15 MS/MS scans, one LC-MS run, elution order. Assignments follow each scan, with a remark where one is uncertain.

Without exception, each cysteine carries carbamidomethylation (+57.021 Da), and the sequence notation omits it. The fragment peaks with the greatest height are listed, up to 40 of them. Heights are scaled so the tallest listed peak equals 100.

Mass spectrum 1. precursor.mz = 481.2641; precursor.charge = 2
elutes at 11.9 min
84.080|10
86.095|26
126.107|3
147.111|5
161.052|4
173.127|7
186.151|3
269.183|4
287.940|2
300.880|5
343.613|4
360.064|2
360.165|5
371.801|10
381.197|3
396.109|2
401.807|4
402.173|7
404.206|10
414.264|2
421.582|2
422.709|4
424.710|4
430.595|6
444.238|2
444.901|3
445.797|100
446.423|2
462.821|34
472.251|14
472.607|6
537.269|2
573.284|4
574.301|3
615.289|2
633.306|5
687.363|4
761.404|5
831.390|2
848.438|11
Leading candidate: LSKDEIEK
Confidence: 0.65
Peak annotations:
84.08 → immonium K-17
86.10 → immonium L/I
147.11 → y1
173.13 → a2
381.20 → y6^2
444.24 → b4
472.25 → prec-18^2
573.28 → b5
615.29 → y5-18
633.31 → y5
761.40 → y6
831.39 → y7-17
848.44 → y7

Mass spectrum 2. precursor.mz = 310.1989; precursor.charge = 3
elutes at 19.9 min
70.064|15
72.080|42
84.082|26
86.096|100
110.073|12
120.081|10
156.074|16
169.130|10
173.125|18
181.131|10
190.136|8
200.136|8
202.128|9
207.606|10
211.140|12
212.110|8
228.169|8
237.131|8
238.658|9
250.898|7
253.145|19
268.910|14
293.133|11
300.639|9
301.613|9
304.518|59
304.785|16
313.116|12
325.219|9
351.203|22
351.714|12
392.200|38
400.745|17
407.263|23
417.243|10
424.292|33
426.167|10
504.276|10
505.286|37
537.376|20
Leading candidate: no reliable match

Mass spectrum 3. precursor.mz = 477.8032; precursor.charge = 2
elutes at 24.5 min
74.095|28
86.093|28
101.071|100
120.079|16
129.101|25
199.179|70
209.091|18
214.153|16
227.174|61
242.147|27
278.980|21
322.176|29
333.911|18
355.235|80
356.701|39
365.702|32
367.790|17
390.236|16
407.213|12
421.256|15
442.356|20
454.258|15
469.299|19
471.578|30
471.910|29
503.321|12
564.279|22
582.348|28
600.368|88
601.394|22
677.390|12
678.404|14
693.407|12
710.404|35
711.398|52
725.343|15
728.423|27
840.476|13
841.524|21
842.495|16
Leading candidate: LLQPIKDK
Confidence: 0.99
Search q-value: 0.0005
Peak annotations:
101.07 → immonium Q
129.10 → y1-18
199.18 → a2
227.17 → b2
355.24 → b3
390.24 → y3
421.26 → y7^2
469.30 → prec-17^2
503.32 → y4
600.37 → y5
711.40 → y6-17
728.42 → y6
841.52 → y7

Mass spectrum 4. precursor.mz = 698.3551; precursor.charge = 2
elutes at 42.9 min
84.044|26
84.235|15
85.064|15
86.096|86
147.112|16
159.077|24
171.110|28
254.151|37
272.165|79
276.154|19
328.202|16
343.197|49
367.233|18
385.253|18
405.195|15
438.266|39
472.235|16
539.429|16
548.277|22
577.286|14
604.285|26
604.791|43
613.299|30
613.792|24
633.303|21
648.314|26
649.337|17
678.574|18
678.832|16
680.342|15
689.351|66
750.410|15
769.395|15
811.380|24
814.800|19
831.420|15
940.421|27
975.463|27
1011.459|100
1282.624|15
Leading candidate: IGTLAEYTAAEEK
Confidence: 0.99
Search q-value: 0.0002
Peak annotations:
84.04 → immonium E-18
86.10 → immonium L/I
147.11 → y1
159.08 → internal GT
171.11 → b2
254.15 → b3-18
276.15 → y2
343.20 → internal GTLA
367.23 → b4-18
405.20 → y3
438.27 → b5-18
604.79 → y11-17^2
613.30 → y11^2
633.30 → y12-17^2
648.31 → y6
689.35 → prec-18^2
811.38 → y7
831.42 → b8-18
940.42 → y8
1011.46 → y9
1282.62 → y12

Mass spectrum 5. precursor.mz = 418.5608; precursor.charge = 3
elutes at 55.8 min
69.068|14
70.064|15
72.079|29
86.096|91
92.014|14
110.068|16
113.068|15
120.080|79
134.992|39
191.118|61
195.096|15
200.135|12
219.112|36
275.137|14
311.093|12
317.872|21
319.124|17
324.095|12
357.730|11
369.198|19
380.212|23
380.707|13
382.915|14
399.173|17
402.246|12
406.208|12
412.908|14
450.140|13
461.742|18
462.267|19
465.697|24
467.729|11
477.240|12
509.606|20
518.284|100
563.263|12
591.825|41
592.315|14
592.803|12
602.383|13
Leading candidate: AFIYHNFLTK
Confidence: 0.90
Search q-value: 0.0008
Peak annotations:
86.10 → immonium L/I
110.07 → immonium H
120.08 → immonium F
191.12 → a2
219.11 → b2
380.21 → y6^2
461.74 → y7^2
518.28 → y8^2
591.83 → y9^2

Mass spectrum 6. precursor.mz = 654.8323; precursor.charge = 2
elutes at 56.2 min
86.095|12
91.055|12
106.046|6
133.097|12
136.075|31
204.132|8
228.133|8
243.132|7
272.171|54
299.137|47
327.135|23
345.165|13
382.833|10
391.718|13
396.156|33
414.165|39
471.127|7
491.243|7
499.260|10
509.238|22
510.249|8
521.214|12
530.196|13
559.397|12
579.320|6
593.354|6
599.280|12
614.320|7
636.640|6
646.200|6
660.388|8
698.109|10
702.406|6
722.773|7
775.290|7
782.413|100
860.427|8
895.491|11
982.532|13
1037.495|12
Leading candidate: YYSLPALNDPR
Confidence: 0.99
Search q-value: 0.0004
Peak annotations:
86.10 → immonium L/I
136.08 → immonium Y
228.13 → internal LN
272.17 → y2
299.14 → a2
327.14 → b2
391.72 → y7^2
396.16 → b3-18
414.17 → b3
509.24 → b4-18
614.32 → y5
782.41 → y7
895.49 → y8
982.53 → y9
1037.50 → b9

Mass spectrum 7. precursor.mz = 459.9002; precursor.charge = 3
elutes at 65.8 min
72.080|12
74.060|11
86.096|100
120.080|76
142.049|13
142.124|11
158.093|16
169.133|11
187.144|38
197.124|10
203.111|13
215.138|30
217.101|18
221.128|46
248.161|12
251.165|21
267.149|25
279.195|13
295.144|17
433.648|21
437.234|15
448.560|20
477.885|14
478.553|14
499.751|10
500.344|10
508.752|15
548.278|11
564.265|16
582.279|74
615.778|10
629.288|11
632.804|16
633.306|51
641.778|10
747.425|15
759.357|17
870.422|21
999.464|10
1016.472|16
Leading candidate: ITFFSSFYHTK
Confidence: 0.99
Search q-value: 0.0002
Peak annotations:
74.06 → y1^2
86.10 → immonium L/I
120.08 → immonium F
187.14 → a2
215.14 → b2
248.16 → y2
267.15 → internal FF-28
295.14 → internal FF
508.75 → y8^2
548.28 → y4
582.28 → y9^2
632.80 → y10^2
999.46 → y8-17
1016.47 → y8

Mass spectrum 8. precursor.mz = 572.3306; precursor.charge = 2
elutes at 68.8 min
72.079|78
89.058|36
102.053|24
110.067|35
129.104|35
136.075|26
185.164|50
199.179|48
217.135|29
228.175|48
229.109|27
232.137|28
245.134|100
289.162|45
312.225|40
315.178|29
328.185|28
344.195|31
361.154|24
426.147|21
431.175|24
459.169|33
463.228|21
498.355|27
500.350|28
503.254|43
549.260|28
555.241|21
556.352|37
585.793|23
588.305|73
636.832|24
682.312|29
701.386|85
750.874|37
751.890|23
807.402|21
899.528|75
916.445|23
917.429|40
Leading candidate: MIVVLGELGGR
Confidence: 0.99
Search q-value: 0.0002
Peak annotations:
72.08 → immonium V
102.05 → immonium E
217.14 → a2
232.14 → y2
245.13 → b2
289.16 → y3
312.23 → internal IVV
344.20 → b3
556.35 → b5
588.31 → y6
701.39 → y7
899.53 → y9

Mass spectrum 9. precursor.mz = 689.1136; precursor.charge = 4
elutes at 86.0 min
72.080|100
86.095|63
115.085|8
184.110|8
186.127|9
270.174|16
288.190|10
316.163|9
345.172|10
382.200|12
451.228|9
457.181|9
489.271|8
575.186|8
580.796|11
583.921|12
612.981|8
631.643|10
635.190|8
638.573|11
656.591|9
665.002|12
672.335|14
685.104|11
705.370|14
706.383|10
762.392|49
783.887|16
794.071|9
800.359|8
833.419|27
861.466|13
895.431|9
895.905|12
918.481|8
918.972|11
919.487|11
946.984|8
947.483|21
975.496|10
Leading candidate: VGICELPFHPISSEVIGGVGGTCVIR
Confidence: 0.90
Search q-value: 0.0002
Peak annotations:
72.08 → immonium V
86.10 → immonium L/I
316.16 → y5-17^2
451.23 → y9-17^2
672.34 → b6
705.37 → y6
762.39 → y7
783.89 → b14^2
833.42 → b15^2
861.47 → y8
918.48 → y9
919.49 → y18^2
946.98 → b18^2
975.50 → y10

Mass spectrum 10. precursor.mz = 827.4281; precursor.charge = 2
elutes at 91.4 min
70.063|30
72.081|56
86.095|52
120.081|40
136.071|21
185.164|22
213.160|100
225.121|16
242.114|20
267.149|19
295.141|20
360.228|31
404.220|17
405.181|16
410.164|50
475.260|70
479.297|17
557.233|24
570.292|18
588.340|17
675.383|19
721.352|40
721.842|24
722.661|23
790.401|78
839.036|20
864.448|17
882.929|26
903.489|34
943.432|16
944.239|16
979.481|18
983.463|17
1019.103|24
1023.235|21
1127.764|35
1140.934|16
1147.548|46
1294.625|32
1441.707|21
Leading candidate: no peptide assigned

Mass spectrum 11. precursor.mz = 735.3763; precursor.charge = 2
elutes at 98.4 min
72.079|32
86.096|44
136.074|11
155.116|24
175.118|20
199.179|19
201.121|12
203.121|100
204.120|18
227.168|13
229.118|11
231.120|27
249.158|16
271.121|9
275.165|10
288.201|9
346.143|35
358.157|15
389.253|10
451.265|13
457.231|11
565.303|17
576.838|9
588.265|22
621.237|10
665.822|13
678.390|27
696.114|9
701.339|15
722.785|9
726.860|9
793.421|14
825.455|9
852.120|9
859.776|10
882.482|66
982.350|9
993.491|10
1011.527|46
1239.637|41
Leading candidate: no confident match

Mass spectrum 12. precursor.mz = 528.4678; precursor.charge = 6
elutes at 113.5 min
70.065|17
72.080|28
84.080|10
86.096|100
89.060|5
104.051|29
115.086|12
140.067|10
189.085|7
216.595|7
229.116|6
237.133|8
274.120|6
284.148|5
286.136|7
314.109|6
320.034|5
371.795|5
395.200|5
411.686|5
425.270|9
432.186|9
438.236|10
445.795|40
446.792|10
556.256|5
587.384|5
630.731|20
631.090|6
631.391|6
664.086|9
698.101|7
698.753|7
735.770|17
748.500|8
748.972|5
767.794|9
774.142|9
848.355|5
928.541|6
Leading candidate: AAMGTMDGIIDTVSAVHPLLPLIGLLKPHGK
Confidence: 0.60
Peak annotations:
70.07 → immonium P
72.08 → immonium V
84.08 → immonium K-17
86.10 → immonium L/I
104.05 → immonium M
115.09 → a2
229.12 → internal ID
237.13 → internal VH
274.12 → b3
286.14 → internal DGI
395.20 → internal SAVH
425.27 → y8^2
432.19 → b5
438.24 → y4
630.73 → y18^3
735.77 → y21^3
748.50 → y14^2
848.36 → b9

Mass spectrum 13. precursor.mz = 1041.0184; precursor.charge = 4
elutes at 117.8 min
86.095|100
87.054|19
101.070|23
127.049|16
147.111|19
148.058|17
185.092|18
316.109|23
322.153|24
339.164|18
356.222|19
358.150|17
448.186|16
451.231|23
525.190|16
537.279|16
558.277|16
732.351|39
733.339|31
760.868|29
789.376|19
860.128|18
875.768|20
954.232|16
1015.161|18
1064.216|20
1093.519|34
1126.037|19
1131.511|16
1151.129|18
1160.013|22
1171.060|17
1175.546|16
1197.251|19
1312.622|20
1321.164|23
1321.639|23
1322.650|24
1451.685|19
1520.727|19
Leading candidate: QKVESELSSICSDIMNVIDEHLIPSATAGESTVFYYK
Confidence: 0.60
Peak annotations:
86.10 → immonium L/I
87.05 → immonium N
101.07 → a1
147.11 → y1
185.09 → internal PS
356.22 → b3
448.19 → internal SSIC
451.23 → b8^2
732.35 → b13^2
760.87 → y14^2
1093.52 → y9
1197.25 → y32^3
1312.62 → b23-17^2
1321.16 → b23^2
1520.73 → y14

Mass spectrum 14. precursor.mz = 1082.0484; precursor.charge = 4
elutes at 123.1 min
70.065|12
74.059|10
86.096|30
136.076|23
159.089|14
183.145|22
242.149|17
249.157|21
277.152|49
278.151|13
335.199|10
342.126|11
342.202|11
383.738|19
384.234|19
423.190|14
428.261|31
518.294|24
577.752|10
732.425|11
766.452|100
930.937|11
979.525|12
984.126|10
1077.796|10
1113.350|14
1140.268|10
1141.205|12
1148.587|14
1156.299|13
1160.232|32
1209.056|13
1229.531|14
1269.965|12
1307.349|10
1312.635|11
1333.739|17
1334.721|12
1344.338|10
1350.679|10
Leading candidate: none found

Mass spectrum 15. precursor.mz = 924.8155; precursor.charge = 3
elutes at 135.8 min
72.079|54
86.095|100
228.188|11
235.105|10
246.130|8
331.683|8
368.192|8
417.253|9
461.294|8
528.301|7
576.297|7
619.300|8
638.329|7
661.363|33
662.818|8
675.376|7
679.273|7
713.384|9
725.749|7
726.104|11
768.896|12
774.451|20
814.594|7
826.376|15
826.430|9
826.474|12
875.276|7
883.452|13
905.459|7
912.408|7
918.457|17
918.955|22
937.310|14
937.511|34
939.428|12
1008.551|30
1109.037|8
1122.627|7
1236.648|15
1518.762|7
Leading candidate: FDDGPFFLGQLSLVDIAYIPFIER
Confidence: 0.90
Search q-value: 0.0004
Peak annotations:
72.08 → immonium V
86.10 → immonium L/I
235.11 → a2
417.25 → y3
661.36 → y5
679.27 → b6
774.45 → y6
937.51 → y7
939.43 → b8
1008.55 → y8
1236.65 → y10
1518.76 → b14-18

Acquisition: Derived from Morus alba. Recorded for this sample: material: suspension culture cells; extract: total protein, phenol extraction, tryptic digest; time: 72 h. Digested with trypsin. These are CID spectra acquired on 6550 iFunnel Q-TOF LC/MS.